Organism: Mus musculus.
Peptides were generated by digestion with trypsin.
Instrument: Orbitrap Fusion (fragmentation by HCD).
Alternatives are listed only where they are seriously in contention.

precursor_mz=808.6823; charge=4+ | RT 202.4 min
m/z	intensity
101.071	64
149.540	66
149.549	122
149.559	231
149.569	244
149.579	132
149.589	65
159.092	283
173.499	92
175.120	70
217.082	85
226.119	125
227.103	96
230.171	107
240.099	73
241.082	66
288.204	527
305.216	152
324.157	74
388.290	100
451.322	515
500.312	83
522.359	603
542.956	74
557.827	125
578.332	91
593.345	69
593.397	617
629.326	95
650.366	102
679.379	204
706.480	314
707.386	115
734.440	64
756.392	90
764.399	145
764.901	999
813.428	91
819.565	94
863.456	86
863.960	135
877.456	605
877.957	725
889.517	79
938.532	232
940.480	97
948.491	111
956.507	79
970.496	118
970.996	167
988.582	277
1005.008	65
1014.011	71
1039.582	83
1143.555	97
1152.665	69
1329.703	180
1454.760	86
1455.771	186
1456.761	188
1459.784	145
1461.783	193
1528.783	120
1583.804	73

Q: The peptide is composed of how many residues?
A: The peptide is 20 residues long.

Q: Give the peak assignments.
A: 451.322 = y1 | 522.359 = y2 | 593.397 = y3 | 706.480 = y4 | 819.565 = y5 | 500.312 = b3++ | 557.827 = b4++ | 593.345 = b5++ | 650.366 = b6++ | 707.386 = b7++ | 1528.783 = b8 | 764.901 = b8++ | 813.428 = b9++ | 877.456 = b10++ | 970.496 = b11++ | 1014.011 = b12++ | 756.392 = b8-NH3++ | 1005.008 = b12-H2O++ | 217.082 = int. SE | 226.119 = int. PQ | 101.071 = imm. Q | 159.092 = imm. W | 305.216 = intact tag | 877.957 = b10++ iso1 | 970.996 = b11++ iso1

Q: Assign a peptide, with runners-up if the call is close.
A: (tmtpro)-FK(tmtpro)DDANNDPQWSEEQLIAAK(tmtpro)
Match probability: 99%

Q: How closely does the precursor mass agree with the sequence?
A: Theoretical m/z = 808.6830, thus error = -0.9 ppm.

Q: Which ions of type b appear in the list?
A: b3, b4, b5, b6, b7, b8, b9, b10, b11 and b12.